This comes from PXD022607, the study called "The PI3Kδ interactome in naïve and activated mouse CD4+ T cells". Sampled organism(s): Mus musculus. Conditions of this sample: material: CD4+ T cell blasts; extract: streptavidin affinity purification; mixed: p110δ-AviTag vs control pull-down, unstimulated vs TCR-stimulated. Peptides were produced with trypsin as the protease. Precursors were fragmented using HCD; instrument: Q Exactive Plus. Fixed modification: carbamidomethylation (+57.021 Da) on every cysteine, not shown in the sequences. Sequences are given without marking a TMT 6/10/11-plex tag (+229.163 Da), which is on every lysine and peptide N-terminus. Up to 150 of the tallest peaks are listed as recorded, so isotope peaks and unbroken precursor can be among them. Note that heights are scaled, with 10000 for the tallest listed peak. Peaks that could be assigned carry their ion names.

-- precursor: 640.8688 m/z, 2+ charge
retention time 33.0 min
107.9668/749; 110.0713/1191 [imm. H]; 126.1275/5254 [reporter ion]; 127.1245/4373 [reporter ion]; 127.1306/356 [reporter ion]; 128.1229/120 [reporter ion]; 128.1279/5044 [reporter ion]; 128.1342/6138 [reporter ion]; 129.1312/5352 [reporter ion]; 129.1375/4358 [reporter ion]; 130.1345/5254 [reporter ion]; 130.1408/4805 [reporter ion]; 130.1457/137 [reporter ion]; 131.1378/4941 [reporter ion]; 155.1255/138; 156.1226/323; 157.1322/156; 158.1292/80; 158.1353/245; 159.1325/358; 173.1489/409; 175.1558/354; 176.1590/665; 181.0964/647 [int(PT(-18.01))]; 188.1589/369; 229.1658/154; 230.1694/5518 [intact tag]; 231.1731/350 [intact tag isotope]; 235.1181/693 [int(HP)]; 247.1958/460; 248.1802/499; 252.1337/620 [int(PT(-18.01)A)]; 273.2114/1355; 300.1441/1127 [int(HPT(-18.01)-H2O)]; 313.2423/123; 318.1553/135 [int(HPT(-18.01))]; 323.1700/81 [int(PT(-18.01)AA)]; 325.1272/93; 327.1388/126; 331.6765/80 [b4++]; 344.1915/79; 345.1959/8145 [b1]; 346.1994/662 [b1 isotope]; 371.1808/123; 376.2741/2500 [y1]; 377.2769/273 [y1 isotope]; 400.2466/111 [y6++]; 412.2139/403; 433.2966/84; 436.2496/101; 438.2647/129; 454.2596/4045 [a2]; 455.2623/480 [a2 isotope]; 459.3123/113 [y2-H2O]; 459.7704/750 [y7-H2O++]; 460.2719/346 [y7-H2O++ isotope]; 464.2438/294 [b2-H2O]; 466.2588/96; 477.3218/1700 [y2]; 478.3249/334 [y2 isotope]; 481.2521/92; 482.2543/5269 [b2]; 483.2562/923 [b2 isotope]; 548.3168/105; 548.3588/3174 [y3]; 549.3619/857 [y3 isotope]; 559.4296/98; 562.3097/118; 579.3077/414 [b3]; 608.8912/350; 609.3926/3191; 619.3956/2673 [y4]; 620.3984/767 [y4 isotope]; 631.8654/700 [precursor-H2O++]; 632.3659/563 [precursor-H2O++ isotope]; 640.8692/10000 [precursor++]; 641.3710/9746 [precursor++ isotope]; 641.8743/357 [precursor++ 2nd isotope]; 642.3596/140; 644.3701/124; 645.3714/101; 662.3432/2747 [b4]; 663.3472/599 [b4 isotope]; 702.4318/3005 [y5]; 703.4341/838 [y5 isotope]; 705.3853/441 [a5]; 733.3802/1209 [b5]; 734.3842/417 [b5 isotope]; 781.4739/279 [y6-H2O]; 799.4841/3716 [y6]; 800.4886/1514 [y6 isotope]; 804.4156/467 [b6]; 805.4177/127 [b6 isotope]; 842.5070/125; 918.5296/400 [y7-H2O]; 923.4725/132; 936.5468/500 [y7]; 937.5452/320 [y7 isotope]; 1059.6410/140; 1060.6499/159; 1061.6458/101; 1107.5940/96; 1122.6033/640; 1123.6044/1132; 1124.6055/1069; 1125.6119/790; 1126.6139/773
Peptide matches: {"DHPT(-18.01)AATK": "90%"}
Molecular formula: C51[13C]8H95N13[15N]2O16
Error: -4.7 ppm
Intensity explained: 88%
Bond coverage: 7 of 7
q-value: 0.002
Order not shown by the fragments: none